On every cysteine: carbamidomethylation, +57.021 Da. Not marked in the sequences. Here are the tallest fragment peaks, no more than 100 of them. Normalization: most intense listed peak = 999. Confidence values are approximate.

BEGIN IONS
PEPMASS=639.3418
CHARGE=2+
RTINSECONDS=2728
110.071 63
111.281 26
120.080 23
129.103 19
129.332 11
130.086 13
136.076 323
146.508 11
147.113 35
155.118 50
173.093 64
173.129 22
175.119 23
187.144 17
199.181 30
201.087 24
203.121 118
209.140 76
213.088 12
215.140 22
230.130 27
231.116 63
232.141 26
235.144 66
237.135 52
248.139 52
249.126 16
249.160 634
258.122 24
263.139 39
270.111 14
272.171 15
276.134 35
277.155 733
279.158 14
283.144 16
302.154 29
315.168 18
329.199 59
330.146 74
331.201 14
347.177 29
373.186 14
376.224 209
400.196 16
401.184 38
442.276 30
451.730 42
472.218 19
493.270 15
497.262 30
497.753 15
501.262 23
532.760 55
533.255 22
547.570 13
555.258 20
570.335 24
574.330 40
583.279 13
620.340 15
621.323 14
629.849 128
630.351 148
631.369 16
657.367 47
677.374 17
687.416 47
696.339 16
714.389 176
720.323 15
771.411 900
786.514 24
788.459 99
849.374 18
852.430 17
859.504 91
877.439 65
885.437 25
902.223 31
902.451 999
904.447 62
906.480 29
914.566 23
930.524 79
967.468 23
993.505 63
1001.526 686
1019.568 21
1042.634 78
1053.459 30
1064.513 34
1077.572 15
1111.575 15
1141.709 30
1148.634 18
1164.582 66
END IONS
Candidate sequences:
* LYVMGGSQLGPR: 90%
Calculated monoisotopic mass: 1276.6598 Da; Error: +7.2 ppm; Share of listed intensity explained: 66%; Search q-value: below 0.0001; Source protein: Kelch-like protein 31 (Klhl31, Q8BWA5); Protein positions: 515-526; Organism: Mus musculus; Residues the ladder does not order: L9-G10
Fragment matches: [(136.076, "immonium Y"), (175.119, "y1"), (203.121, "internal VM-28"), (231.116, "internal VM"), (235.144, "internal YV-28"), (249.160, "a2"), (263.139, "internal YV"), (272.171, "y2"), (277.155, "b2"), (376.224, "b3"), (442.276, "y4"), (451.730, "y9^2"), (501.262, "y10^2"), (570.335, "y5"), (657.367, "y6"), (714.389, "y7"), (771.411, "y8"), (902.451, "y9"), (1001.526, "y10"), (1164.582, "y11")]
Apparently also in the isolation window: QFAAATIQTIGR (2+), giving y2 232.141, b2 276.134, y5 574.330, y6 687.416, y7 788.459, y8 859.504

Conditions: The sample is from Mus musculus. Digestion was done with trypsin. Acquisition: HCD on Orbitrap Exploris 480.